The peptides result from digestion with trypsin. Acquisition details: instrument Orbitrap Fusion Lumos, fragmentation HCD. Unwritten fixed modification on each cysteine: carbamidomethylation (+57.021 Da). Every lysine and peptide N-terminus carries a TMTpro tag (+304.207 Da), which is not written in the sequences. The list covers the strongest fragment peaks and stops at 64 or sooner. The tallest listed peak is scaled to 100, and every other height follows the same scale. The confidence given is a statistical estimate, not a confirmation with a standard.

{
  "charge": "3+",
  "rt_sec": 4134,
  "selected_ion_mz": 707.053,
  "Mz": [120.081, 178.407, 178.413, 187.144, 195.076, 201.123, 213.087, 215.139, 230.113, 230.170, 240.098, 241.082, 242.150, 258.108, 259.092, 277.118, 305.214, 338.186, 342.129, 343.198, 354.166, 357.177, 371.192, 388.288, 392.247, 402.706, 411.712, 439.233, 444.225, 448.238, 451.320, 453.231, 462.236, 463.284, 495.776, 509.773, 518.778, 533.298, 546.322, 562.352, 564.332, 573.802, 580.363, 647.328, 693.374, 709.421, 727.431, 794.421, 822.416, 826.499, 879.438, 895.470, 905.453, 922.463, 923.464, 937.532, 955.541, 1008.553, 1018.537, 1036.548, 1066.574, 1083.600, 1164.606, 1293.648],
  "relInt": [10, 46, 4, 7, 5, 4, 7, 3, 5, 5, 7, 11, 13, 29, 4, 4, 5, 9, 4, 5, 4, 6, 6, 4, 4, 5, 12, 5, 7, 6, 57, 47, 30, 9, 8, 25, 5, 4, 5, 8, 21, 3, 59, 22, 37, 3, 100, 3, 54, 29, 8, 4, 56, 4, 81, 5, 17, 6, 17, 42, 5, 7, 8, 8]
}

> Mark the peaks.
120.08 imm F
187.14 int. TL-28
215.14 int. TL
230.11 int. QE-28
240.10 int. QE-18
241.08 int. EE-18
242.15 int. LQ
258.11 int. QE
259.09 int. EE
277.12 int. FE
305.21 tag ion
343.20 int. TLQ
357.18 int. QEV
371.19 int. LQE
392.25 b(1)
451.32 y(1)
463.28 b(2)
533.30 y(6)-18(2+)
546.32 b(3)-18
562.35 y(2)-18
564.33 b(3)
580.36 y(2)
693.37 b(4)
709.42 y(3)-18
727.43 y(3)
794.42 a(5)
822.42 b(5)
826.50 y(4)
895.47 a(6)
905.45 b(6)-18
923.46 b(6)
937.53 y(5)-18
955.54 y(5)
1008.55 a(7)
1018.54 b(7)-18
1036.55 b(7)
1066.57 y(6)-17
1083.60 y(6)
1164.61 b(8)
1293.65 b(9)

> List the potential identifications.
* SATEETLQEVFEK, near certain

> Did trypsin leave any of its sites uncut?
No site was missed.

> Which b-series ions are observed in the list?
b1, b2, b3, b4, b5, b6, b7, b8 and b9.